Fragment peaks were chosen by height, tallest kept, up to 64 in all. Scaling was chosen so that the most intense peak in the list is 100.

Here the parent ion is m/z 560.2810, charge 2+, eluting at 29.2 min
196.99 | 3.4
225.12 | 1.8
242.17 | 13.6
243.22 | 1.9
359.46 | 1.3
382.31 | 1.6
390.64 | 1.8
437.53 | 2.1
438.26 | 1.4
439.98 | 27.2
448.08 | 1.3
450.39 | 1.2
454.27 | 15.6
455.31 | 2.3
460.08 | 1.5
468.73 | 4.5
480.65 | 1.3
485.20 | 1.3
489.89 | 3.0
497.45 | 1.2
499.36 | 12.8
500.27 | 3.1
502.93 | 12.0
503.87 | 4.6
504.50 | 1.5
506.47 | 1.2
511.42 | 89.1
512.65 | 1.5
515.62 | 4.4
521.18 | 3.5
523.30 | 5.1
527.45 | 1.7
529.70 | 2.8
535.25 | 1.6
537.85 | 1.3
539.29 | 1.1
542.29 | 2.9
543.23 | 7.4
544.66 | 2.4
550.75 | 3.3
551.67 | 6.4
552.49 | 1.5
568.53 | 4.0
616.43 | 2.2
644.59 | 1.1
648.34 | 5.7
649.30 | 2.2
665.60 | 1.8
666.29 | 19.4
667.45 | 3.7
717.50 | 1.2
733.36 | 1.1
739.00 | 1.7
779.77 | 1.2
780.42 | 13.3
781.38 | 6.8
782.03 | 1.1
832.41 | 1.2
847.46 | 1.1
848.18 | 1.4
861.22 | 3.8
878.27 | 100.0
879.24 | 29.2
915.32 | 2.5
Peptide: LKPDS[+79.9663]PLNR (high, 99%)
Theoretical neutral mass: 1118.5485 Da; Precursor mass error: -1.0 ppm; Explained intensity: 73%; Cleavages seen: 3 of 8; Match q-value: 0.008; Source protein: DNA-binding protein RFX2 (Rfx2, P48379); Location: 267-275; Protein's organism: Mus musculus; Measured neutral mass: 1118.547 Da; Order not fixed by the main ion series: L1-K2, P3-D4, P6-R9
Ion assignments: 499.36 -> y4 | 666.29 -> y5 | 878.27 -> y7 | 439.98 -> y7^2 | 242.17 -> b2 | 454.27 -> b4 | 648.34 -> y5-H2O | 780.42 -> y7-H3PO4 | 523.30 -> b5-H3PO4 | 847.46 -> b8-H3PO4 | 511.42 -> prec-H3PO4^2 | 455.31 -> b4 isotope | 500.27 -> y4 isotope | 667.45 -> y5 isotope | 879.24 -> y7 isotope

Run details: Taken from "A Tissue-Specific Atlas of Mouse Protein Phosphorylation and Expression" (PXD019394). Source species: Mus musculus. Sample details: run type: fraction series; material: testis; extract: phosphopeptides, SCX-IMAC enrichment; fraction: 10. The enzyme used for digestion was trypsin. The spectra come from LTQ Orbitrap, and fragmentation was by CID. Fragment m/z values are accurate only to about 0.5.